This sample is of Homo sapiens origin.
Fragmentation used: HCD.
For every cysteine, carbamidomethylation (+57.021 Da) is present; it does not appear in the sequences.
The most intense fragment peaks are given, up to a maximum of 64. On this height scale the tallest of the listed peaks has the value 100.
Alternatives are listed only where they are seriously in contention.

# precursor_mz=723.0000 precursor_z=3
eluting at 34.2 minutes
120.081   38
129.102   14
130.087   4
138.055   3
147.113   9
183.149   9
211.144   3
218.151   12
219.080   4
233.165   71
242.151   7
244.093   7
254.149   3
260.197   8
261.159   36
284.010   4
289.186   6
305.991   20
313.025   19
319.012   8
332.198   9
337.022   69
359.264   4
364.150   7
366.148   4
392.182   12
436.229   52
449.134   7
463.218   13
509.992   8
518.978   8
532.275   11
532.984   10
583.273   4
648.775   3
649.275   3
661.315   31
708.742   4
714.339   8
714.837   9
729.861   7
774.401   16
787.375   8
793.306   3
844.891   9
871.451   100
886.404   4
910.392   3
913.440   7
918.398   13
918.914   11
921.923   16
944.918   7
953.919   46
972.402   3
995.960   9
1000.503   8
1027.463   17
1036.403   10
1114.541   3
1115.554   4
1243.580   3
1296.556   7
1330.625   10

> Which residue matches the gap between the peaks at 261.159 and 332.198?
That is a gap of 71.039, so it matches alanine (A) (residue mass 71.037).

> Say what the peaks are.
120.081: immonium F; 129.102: y1-H2O; 130.087: y1-NH3; 147.113: y1; 183.149: int PI-CO; 211.144: int PI; 218.151: y2; 219.080: int AM(+15.99); 233.165: a2; 244.093: int EN; 261.159: b2; 289.186: y3; 332.198: b3; 366.148: int FAM(+15.99); 436.229: y8^2+; 449.134: int AM(+15.99)DD; 532.275: y5; 583.273: int PIENE; 648.775: b11^2+; 649.275: b11^2+ isotope; 661.315: y6; 729.861: y13^2+; 774.401: y7; 787.375: y14^2+; 844.891: y15^2+; 871.451: y8; 886.404: y16-CH4SO^2+; 918.398: y16^2+; 921.923: y17-CH4SO^2+; 944.918: y17-H2O^2+; 953.919: y17^2+; 1000.503: y9; 1027.463: y18^2+; 1114.541: y10; 1243.580: y11; 1296.556: b11; 1330.625: y12

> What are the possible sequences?
IFAM(+15.99)DDKSENEPIENEAAK
How sure: 99%

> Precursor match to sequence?
The m/z calculates to 723.0002, so the error is -0.2 ppm.

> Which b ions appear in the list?
b2, b3 and b11.

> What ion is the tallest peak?
The peak at m/z 871.451 is y8: the last 8 residues (PIENEAAK), charge 1+.

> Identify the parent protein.
Succinate--CoA ligase [GDP-forming] subunit beta, mitochondrial (SUCLG2, Q96I99), residues 273 to 291.